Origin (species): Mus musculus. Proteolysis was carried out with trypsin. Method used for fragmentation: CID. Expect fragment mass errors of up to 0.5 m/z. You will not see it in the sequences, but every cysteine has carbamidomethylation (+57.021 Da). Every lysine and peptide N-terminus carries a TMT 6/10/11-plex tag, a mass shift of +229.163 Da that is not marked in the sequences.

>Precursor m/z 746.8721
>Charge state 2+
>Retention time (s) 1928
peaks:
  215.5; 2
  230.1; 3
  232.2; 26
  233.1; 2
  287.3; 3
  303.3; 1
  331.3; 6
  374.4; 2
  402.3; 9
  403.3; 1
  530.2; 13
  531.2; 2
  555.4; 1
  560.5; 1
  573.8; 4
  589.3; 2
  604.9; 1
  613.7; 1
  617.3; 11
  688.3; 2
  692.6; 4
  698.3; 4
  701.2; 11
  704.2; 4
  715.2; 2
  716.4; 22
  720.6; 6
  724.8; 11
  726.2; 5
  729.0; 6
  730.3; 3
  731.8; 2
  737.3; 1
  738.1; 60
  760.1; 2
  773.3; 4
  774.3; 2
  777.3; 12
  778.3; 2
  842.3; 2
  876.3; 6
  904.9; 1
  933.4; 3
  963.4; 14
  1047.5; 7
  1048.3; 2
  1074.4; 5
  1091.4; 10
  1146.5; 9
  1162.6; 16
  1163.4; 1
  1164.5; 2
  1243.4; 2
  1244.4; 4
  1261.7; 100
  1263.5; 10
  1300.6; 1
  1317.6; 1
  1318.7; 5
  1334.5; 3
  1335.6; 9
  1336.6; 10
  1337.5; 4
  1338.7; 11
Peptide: TAQSVGCNVDGR - 99%
Mods: only the fixed ones | Chemical formula: C56[13C]4H102N19[15N]O22S | Explained intensity: 72% | Bond coverage: 11 of 11 | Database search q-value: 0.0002 | From protein: Large ribosomal subunit protein uL11 (Rpl12, P35979) | Location: 135-146 | Neutral mass: 1491.730 Da | Specificity: one end was not made by the enzyme | Residues whose order the peaks leave open: none
Assigned peaks: {"232.2": "y2", "331.3": "b1", "402.3": "b2", "403.3": "b2 iso1", "530.2": "b3", "531.2": "b3 iso1", "589.3": "a4", "617.3": "b4", "688.3": "a5", "698.3": "b5-H2O", "716.4": "b5", "738.1": "precursor-H2O++", "773.3": "b6", "774.3": "b6 iso1", "777.3": "y7", "778.3": "y7 iso1", "876.3": "y8", "933.4": "b7", "963.4": "y9", "1047.5": "b8", "1048.3": "b8 iso1", "1074.4": "y10-NH3", "1091.4": "y10", "1146.5": "b9", "1162.6": "y11", "1163.4": "y11 iso1", "1261.7": "b10", "1318.7": "b11"}